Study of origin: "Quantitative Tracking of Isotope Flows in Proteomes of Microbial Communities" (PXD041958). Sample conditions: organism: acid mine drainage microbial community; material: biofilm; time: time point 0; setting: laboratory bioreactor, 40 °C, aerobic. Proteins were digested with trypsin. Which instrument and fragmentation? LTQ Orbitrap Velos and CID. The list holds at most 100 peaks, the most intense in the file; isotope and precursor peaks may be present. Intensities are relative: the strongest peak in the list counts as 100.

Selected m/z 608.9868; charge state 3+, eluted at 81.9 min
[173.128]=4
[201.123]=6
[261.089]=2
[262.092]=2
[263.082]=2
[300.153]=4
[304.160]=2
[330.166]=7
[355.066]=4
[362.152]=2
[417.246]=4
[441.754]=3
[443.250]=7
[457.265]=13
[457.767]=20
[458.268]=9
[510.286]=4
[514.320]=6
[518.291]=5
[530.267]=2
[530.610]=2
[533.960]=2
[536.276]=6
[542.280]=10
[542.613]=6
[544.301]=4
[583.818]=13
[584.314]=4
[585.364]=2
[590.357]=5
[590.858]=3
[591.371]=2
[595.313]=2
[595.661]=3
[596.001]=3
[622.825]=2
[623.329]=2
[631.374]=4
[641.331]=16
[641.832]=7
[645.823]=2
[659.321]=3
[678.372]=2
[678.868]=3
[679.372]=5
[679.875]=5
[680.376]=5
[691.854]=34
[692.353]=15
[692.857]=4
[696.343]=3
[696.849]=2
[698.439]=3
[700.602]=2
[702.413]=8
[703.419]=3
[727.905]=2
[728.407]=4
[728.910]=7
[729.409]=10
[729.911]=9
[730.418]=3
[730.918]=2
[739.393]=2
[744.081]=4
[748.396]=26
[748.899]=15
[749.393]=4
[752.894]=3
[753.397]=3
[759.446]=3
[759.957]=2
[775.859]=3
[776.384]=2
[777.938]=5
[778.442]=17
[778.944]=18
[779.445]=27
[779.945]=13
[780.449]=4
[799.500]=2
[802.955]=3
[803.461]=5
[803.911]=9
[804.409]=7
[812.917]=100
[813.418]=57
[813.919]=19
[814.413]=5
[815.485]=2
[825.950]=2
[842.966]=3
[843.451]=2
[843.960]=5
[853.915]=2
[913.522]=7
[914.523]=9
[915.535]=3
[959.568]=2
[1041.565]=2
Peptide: SIELTDFHPPDTLLAR, probability 90%
Molecular formula: C82H129N21O26
Monoisotopic mass: 1823.9418 Da
Matched intensity: 53%
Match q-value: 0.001
Residues the ladder does not order: S1-I2, P9-R16
Peak labels: 173.128 is a2, 201.123 is b2, 330.166 is b3, 441.754 is y8^2, 443.250 is b4, 457.265 is int(IELT), 510.286 is y9^2, 542.280 is y14^3, 542.613 is y14^3 13C, 544.301 is b5, 583.818 is y10^2, 641.331 is y11^2, 641.832 is y11^2 13C, 659.321 is b6, 691.854 is y12^2, 692.353 is y12^2 13C, 692.857 is y12^2 13C2, 739.393 is y13-H2O^2, 748.396 is y13^2, 748.899 is y13^2 13C, 803.911 is y14-H2O^2, 804.409 is y14-H2O^2 13C, 812.917 is y14^2, 813.418 is y14^2 13C, 813.919 is y14^2 13C2